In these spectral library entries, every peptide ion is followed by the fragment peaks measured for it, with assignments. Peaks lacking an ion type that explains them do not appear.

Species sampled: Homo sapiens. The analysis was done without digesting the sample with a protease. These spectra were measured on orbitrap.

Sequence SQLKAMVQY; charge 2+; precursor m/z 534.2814
136.076 100 immonium Y
182.081 71 y1
216.098 54 b2
292.130 21 y2-H2O
293.114 23 y2-NH3
329.182 13 b3
430.248 11 internal KAMV
510.303 13 b5-H2O
528.314 16 b5
659.355 43 b6
758.421 13 b7
Estimated confidence: near certain, 99%

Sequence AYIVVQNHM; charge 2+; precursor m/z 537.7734
110.071 22 immonium H
136.076 100 immonium Y
185.165 17 internal IV-CO
207.113 78 a2
213.160 6 internal IV
235.108 36 b2
252.109 8 internal NH
287.118 24 y2
348.193 5 b3
384.134 8 y3-NH3
401.160 8 y3
479.236 7 internal VQNH
511.208 4 y4-H2O
512.191 15 y4-NH3
529.218 6 y4
611.260 6 y5-NH3
628.287 22 y5
710.328 6 y6-NH3
727.356 20 y6
840.439 8 y7
Estimated confidence: near certain, 99%

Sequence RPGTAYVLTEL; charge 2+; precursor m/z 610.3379
112.087 3 immonium R-NH3
132.102 25 y1
136.076 40 immonium Y
243.134 35 y2-H2O
261.144 3 y2
362.193 4 y3
373.203 6 b7++
483.267 14 b5
618.336 19 a6
646.330 74 b6
717.404 71 a7
745.399 100 b7
830.488 65 a8
858.483 38 b8
931.536 29 a9
941.518 30 b9-H2O
959.531 17 b9
1060.579 21 a10
1088.572 7 b10
Estimated confidence: near certain, 99%

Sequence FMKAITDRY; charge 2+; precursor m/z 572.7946
120.081 25 immonium F
136.076 19 immonium Y
182.081 3 y1
231.113 2 b4-NH3++
251.122 27 a2
260.143 5 internal MK
321.156 4 y2-NH3
331.180 3 internal MKA
338.182 19 y2
436.182 3 y3-NH3
453.210 3 y3
478.248 5 b4
536.244 2 y4-H2O
537.229 3 y4-NH3
554.257 20 y4
667.341 45 y5
738.378 100 y6
849.448 13 y7-NH3
866.473 70 y7
997.516 10 y8
Estimated confidence: near certain, 99%